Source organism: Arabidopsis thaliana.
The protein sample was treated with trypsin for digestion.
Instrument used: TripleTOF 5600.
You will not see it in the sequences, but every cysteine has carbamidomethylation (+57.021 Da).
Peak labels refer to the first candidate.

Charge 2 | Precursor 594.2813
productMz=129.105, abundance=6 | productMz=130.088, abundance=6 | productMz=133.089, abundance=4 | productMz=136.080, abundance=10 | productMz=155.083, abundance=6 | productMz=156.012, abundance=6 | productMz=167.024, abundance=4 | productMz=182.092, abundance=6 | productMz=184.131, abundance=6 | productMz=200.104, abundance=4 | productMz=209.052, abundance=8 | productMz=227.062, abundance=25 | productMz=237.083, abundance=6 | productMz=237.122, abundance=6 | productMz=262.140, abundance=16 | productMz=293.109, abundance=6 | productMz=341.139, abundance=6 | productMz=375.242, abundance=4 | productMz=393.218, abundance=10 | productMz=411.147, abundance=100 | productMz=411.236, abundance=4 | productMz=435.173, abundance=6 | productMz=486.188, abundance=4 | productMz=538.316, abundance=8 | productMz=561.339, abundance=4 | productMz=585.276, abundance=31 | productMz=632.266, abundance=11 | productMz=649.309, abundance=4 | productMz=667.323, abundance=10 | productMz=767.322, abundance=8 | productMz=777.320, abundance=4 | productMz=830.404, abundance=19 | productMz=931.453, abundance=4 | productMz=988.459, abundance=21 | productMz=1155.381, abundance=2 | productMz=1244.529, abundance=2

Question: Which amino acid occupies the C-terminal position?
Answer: K, lysine.

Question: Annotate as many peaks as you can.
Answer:
130.088  y1-NH3+
182.092  b2-H2O+
200.104  b2+
262.140  y2+
341.139  b4-NH3+
585.276  precursor-H2O++
632.266  b6-H2O+
649.309  y5-H2O+
667.323  y5+
830.404  y6+
931.453  y7+
988.459  y8+

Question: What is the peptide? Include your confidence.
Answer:
1) QAGTYEYLDK | high, 99%

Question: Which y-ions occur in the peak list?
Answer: y2, y5, y6, y7 and y8.

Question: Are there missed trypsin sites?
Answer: No site was missed.